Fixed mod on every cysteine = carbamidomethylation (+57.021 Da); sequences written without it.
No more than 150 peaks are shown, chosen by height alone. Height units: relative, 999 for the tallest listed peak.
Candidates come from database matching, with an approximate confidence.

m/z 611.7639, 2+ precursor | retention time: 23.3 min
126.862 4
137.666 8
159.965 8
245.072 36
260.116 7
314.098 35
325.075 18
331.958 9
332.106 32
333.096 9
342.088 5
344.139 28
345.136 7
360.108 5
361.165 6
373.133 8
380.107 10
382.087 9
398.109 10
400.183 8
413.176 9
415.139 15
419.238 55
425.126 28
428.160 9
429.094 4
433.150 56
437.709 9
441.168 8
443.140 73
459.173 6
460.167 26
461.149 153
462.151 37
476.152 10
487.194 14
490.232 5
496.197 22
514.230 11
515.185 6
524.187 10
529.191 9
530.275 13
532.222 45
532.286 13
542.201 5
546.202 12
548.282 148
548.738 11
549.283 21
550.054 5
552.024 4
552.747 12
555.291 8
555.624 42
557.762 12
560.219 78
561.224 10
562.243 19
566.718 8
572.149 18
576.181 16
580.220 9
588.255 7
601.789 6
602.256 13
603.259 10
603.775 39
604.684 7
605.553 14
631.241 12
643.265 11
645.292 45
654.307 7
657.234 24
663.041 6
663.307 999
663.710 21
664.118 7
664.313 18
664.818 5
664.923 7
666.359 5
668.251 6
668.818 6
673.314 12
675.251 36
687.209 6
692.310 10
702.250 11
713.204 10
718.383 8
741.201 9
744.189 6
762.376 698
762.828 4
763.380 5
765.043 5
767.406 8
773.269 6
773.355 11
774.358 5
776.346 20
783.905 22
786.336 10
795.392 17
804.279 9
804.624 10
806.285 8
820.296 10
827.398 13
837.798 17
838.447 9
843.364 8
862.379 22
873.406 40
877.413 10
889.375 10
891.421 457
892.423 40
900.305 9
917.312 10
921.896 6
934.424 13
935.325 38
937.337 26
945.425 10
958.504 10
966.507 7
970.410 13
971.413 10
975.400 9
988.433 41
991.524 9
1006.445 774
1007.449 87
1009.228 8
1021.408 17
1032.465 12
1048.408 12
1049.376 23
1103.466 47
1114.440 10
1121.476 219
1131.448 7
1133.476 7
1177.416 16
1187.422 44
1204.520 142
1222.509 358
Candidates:
- TDDEVDEMIR, 0.99
Chemical formula: C48H79N13O22S
Calculated monoisotopic mass: 1221.5183 Da
Precursor error: -4.2 ppm
Matched intensity: 70%
Bond coverage: 9 of 9
Observed mass: 1221.513 Da
Cleavage: one end was not made by the enzyme
Annotated peaks:
mz,ion
314.10,b3-H2O
332.11,b3
419.24,y3
443.14,b4-H2O
459.17,internal-DDEV
461.15,b4
462.15,b4 iso1
530.28,y4-H2O
532.22,a5
542.20,b5-H2O
548.28,y4
549.28,y4 iso1
560.22,b5
561.22,b5 iso1
645.29,y5-H2O
657.23,b6-H2O
663.31,y5
664.31,y5 iso1
675.25,b6
762.38,y6
763.38,y6 iso1
804.28,b7
873.41,y7-H2O
891.42,y7
892.42,y7 iso1
917.31,b8-H2O
935.33,b8
988.43,y8-H2O
1006.45,y8
1007.45,y8 iso1
1048.41,b9
1103.47,y9-H2O
1121.48,y9

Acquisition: Sample: Periconia digitata. Sample details: strain: Y3 (CNCM I-4278); material: mycelium. The digestion used trypsin. Data were collected on timsTOF Pro.